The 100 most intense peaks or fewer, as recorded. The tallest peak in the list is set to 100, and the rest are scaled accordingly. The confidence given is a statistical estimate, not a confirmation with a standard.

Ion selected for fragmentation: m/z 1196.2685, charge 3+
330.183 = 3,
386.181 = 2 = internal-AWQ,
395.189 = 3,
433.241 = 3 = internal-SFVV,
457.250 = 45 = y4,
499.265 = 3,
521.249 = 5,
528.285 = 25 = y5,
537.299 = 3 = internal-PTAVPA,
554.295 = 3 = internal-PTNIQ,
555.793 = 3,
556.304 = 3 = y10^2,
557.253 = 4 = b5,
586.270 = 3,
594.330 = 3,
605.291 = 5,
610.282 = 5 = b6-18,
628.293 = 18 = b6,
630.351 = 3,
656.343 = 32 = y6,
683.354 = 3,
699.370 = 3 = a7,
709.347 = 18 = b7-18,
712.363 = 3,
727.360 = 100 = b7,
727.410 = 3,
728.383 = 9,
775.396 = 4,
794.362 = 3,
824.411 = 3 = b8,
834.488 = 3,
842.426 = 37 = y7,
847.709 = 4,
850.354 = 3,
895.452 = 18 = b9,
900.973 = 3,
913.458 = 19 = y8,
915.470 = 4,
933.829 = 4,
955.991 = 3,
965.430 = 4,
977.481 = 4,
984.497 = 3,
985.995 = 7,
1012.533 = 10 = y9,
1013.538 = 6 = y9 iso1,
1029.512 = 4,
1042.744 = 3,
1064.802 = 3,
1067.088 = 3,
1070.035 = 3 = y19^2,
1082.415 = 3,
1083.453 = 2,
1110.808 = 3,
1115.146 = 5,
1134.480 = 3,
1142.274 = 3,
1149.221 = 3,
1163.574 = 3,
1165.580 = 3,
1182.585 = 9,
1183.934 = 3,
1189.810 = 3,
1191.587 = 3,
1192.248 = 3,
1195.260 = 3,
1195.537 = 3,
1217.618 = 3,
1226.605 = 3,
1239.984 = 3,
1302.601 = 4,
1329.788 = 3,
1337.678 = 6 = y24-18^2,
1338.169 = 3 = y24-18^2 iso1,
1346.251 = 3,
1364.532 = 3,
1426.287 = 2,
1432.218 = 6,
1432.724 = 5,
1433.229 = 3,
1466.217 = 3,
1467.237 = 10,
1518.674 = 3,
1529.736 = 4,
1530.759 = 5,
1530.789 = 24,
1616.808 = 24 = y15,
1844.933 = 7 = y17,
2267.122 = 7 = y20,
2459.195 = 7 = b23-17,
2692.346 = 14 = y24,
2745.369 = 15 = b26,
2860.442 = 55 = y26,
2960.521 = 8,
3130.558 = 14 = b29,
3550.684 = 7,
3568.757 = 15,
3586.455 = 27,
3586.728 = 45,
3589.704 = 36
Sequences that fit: {"ETQPTAVPAPTNIQFFDISPSSFVVAWQAPNAR": "99%"}
Theoretical neutral mass: 3585.7892 Da | Matched intensity: 57% | Bonds covered: 16 of 32

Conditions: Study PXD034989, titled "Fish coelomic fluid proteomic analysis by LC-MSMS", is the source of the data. Digestion of the proteins employed trypsin. Measurements were performed with timsTOF Pro as the instrument.